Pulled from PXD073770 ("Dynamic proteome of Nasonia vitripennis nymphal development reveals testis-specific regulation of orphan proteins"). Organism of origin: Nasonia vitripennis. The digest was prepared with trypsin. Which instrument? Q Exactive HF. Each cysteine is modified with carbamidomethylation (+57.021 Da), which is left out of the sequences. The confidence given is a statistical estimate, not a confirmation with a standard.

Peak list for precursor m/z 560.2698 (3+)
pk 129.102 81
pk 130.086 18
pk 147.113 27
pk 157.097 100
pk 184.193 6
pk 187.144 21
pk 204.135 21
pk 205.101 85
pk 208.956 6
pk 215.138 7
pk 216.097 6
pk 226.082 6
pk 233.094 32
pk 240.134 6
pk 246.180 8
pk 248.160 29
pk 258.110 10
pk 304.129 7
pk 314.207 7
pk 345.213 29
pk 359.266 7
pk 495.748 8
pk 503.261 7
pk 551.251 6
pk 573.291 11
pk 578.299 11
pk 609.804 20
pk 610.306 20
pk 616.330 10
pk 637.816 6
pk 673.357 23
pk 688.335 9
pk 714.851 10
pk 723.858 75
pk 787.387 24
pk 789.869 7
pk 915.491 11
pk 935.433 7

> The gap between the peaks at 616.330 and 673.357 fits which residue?
Observed difference: 57.027. Matching residue: glycine (G). Residue mass: 57.021.

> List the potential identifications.
1. TMATETEKNGPAAETK | 99%

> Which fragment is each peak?
y_1-H2O (129.102), y_1-NH3 (130.086), y_1 (147.113), a_2 (205.101), b_2 (233.094), int. PAA (240.134), y_2 (248.160), b_3 (304.129), y_11++ (573.291), y_6 (616.330), y_12++ (637.816), y_7 (673.357), y_13++ (688.335), y_14-H2O++ (714.851), y_14++ (723.858), y_8 (787.387), y_9 (915.491)

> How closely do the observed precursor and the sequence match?
Expected m/z 560.2699; deviation -0.2 ppm.

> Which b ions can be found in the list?
b2 and b3.